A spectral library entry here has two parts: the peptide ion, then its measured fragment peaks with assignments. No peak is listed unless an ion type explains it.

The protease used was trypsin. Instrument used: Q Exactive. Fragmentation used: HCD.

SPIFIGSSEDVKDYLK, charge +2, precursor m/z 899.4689
mz 129.102 abund 37 = y1-H2O
mz 130.086 abund 15 = y1-NH3
mz 136.076 abund 22 = imm Y
mz 147.113 abund 25 = y1
mz 157.097 abund 37 = a2
mz 183.149 abund 26 = internal-PI-CO
mz 185.092 abund 58 = b2
mz 211.144 abund 27 = internal-PI
mz 233.165 abund 38 = internal-IF-CO
mz 260.197 abund 11 = y2
mz 261.159 abund 29 = internal-IF
mz 280.165 abund 31 = b3-H2O
mz 298.176 abund 100 = b3
mz 358.212 abund 21 = internal-PIF
mz 417.249 abund 39 = a4
mz 423.260 abund 10 = y3
mz 427.235 abund 11 = b4-H2O
mz 445.244 abund 89 = b4
mz 530.333 abund 14 = a5
mz 538.287 abund 16 = y4
mz 558.329 abund 18 = b5
mz 666.382 abund 21 = y5
mz 750.881 abund 9 = y13²⁺
mz 765.451 abund 20 = y6
mz 1096.549 abund 15 = y9
mz 1183.583 abund 17 = y10
mz 1222.591 abund 11 = y11-H2O
mz 1240.606 abund 96 = y11
mz 1353.691 abund 42 = y12
mz 1500.756 abund 31 = y13
Chance of being right: 99%

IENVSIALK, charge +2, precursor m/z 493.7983
mz 72.081 abund 20 = imm V
mz 84.045 abund 6 = imm E-H2O
mz 84.081 abund 13 = imm K-NH3
mz 86.097 abund 100 = imm L/I
mz 87.056 abund 4 = imm N
mz 102.055 abund 10 = imm E
mz 129.102 abund 22 = y1-H2O
mz 130.086 abund 7 = y1-NH3
mz 147.113 abund 13 = y1
mz 215.139 abund 18 = a2
mz 243.134 abund 9 = b2
mz 260.197 abund 4 = y2
mz 331.233 abund 5 = y3
mz 531.350 abund 4 = y5
mz 744.461 abund 5 = y7
Chance of being right: 98%

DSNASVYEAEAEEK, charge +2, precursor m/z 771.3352
mz 129.102 abund 37 = y1-H2O
mz 136.076 abund 29 = imm Y
mz 147.113 abund 22 = y1
mz 158.092 abund 18 = internal-NA-CO
mz 175.071 abund 18 = a2
mz 186.087 abund 21 = internal-NA
mz 201.086 abund 21 = internal-EA
mz 202.081 abund 17 = internal-SN
mz 203.066 abund 26 = b2
mz 255.108 abund 18 = internal-SNA-H2O
mz 258.145 abund 21 = y2-H2O
mz 273.119 abund 13 = internal-SNA
mz 276.155 abund 24 = y2
mz 293.112 abund 15 = internal-YE
mz 299.098 abund 30 = b3-H2O
mz 317.109 abund 58 = b3
mz 330.130 abund 13 = internal-EAE
mz 364.149 abund 16 = internal-YEA
mz 370.135 abund 13 = b4-H2O
mz 387.186 abund 23 = y3-H2O
mz 388.146 abund 42 = b4
mz 405.198 abund 16 = y3
mz 457.166 abund 24 = b5-H2O
mz 475.179 abund 14 = b5
mz 476.236 abund 46 = y4
mz 556.235 abund 18 = b6-H2O
mz 605.277 abund 20 = y5
mz 676.314 abund 39 = y6
mz 805.357 abund 30 = y7
mz 968.420 abund 100 = y8
mz 1067.485 abund 32 = y9
mz 1154.519 abund 52 = y10
Chance of being right: 99%

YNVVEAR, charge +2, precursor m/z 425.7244
mz 72.081 abund 13 = imm V
mz 84.045 abund 2 = imm E-H2O
mz 87.056 abund 3 = imm N
mz 112.087 abund 2 = imm R-NH3
mz 136.075 abund 100 = imm Y
mz 158.092 abund 4 = y1-NH3
mz 175.119 abund 15 = y1
mz 229.129 abund 3 = y2-NH3
mz 246.156 abund 26 = y2
mz 250.118 abund 5 = a2
mz 261.086 abund 9 = b2-NH3
mz 278.113 abund 24 = b2
mz 375.198 abund 18 = y3
mz 474.267 abund 20 = y4
mz 573.335 abund 18 = y5
mz 670.350 abund 4 = y6-NH3
mz 687.377 abund 9 = y6
Chance of being right: 99%

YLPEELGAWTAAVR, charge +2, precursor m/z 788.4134
mz 136.076 abund 69 = imm Y
mz 159.091 abund 11 = imm W
mz 173.092 abund 4 = internal-TA
mz 175.119 abund 23 = y1
mz 199.107 abund 58 = internal-PE-CO
mz 227.102 abund 91 = internal-PE
mz 249.159 abund 58 = a2
mz 259.092 abund 6 = internal-EE
mz 274.187 abund 5 = y2
mz 277.154 abund 11 = b2
mz 345.224 abund 8 = y3
mz 356.145 abund 88 = internal-PEE
mz 372.176 abund 4 = internal-EEL
mz 416.260 abund 10 = y4
mz 469.229 abund 23 = internal-LPEE
mz 517.309 abund 23 = y5
mz 597.286 abund 6 = internal-PEELGA
mz 641.334 abund 5 = y12-H2O²⁺
mz 650.337 abund 21 = y12²⁺
mz 703.388 abund 34 = y6
mz 774.425 abund 22 = y7
mz 831.445 abund 100 = y8
mz 944.530 abund 46 = y9
mz 1055.569 abund 4 = y10-H2O
mz 1073.572 abund 50 = y10
mz 1202.615 abund 22 = y11
mz 1299.668 abund 49 = y12
Chance of being right: 99%

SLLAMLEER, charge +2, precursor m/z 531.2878
mz 84.045 abund 4 = imm E-H2O
mz 86.097 abund 100 = imm L/I
mz 102.055 abund 3 = imm E
mz 104.053 abund 8 = imm M
mz 112.087 abund 2 = imm R-NH3
mz 157.133 abund 10 = internal-LA-CO
mz 158.092 abund 4 = y1-NH3
mz 173.128 abund 97 = a2
mz 175.119 abund 20 = y1
mz 185.128 abund 9 = internal-LA
mz 201.123 abund 59 = b2
mz 203.085 abund 2 = internal-AM
mz 287.134 abund 3 = y2-NH3
mz 304.161 abund 17 = y2
mz 314.207 abund 12 = b3
mz 316.169 abund 3 = internal-LAM
mz 385.245 abund 3 = b4
mz 433.203 abund 7 = y3
mz 546.288 abund 15 = y4
mz 677.328 abund 26 = y5
mz 748.363 abund 38 = y6
mz 861.448 abund 28 = y7
Chance of being right: 99%